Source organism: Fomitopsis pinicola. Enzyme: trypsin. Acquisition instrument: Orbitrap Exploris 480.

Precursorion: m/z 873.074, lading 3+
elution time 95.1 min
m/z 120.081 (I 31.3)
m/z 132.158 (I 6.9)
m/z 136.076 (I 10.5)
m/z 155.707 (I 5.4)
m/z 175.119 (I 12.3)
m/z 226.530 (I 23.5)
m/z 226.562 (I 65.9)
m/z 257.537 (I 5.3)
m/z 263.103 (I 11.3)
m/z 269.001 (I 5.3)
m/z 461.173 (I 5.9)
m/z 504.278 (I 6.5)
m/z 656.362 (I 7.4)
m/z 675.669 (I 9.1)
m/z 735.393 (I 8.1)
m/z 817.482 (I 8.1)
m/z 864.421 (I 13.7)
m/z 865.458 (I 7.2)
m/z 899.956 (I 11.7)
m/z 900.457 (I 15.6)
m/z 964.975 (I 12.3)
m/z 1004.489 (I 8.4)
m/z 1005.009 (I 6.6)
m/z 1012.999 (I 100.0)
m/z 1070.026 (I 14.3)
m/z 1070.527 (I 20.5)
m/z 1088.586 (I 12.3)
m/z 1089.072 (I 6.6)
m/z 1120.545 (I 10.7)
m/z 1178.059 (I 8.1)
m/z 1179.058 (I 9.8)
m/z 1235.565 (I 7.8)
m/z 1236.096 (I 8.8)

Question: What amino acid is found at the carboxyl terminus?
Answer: Arginine (R)

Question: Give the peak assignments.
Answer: y1 = 175.119, y4 = 504.278, y7 = 817.482, y12++ = 735.393, y15++ = 899.956, y17++ = 1012.999, y18++ = 1070.026, y19++ = 1120.545, y20++ = 1178.059, y21++ = 1235.565, b2 = 263.103, y17-NH3++ = 1004.489, b4-H2O = 461.173, imm F = 120.081, imm Y = 136.076, y15++ M+1 = 900.457, y18++ M+1 = 1070.527

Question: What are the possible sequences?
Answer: FDDTNPEAEEGRYFESILETVR
Chance of being right: 0.99
Alternative assignments: none found

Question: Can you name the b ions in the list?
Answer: b2.

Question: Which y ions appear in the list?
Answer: y1, y4, y7, y12, y15, y17, y18, y19, y20 and y21.

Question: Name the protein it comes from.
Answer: glutamine--tRNA ligase (DAEQUDRAFT_749292, A0A165SV77, Daedalea quercina), residues 292 to 313; the same sequence is also encoded elsewhere (other genes: 1).